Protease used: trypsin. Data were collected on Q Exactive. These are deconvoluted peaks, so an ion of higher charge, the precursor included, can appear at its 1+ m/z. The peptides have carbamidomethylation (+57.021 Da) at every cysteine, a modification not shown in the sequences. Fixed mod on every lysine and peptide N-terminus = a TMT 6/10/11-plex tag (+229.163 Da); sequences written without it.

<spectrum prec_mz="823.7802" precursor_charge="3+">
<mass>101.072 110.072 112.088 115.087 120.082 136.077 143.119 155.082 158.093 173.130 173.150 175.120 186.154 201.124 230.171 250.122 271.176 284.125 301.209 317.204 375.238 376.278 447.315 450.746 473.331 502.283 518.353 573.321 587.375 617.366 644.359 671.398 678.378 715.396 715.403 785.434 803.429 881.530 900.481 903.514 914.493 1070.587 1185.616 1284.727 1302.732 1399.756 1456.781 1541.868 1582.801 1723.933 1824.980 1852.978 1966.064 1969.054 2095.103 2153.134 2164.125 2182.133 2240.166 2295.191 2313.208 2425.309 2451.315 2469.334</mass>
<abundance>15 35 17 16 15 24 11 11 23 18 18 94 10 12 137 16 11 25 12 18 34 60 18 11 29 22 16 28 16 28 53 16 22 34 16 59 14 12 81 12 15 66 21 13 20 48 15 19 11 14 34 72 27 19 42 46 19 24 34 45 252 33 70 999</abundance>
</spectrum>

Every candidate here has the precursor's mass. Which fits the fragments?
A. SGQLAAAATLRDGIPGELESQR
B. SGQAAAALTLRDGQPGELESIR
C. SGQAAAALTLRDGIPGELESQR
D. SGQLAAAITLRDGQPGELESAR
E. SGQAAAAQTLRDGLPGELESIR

SGQAAAAQTLRDGLPGELESIR, labeled E. Matches among the b and y ions: 5 for A, 19 for B, 8 for C, 5 for D and 24 for E.

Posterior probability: 0.99
Ion assignments:
| m/z | ion |
|---|---|
| 175.120 | y1 |
| 375.238 | y3 |
| 617.366 | y5 |
| 803.429 | y7 |
| 900.481 | y8 |
| 450.746 | y8^2+ |
| 1070.587 | y10 |
| 1185.616 | y11 |
| 2153.134 | y21 |
| 317.204 | b1 |
| 502.283 | b3 |
| 573.321 | b4 |
| 644.359 | b5 |
| 715.396 | b6 |
| 914.493 | b8 |
| 1284.727 | b11 |
| 1399.756 | b12 |
| 1456.781 | b13 |
| 785.434 | b14^2+ |
| 1723.933 | b16 |
| 1852.978 | b17 |
| 1966.064 | b18 |
| 2095.103 | b19 |
| 2182.133 | b20 |
| 158.093 | y1-NH3 |
| 271.176 | y2-NH3 |
| 2164.125 | b20-H2O |
| 1824.980 | a17 |
| 2469.334 | parent |
| 284.125 | int(PGE) |
| 101.072 | Q immonium |
| 112.088 | R-NH3 immonium |
| 230.171 | tag ion |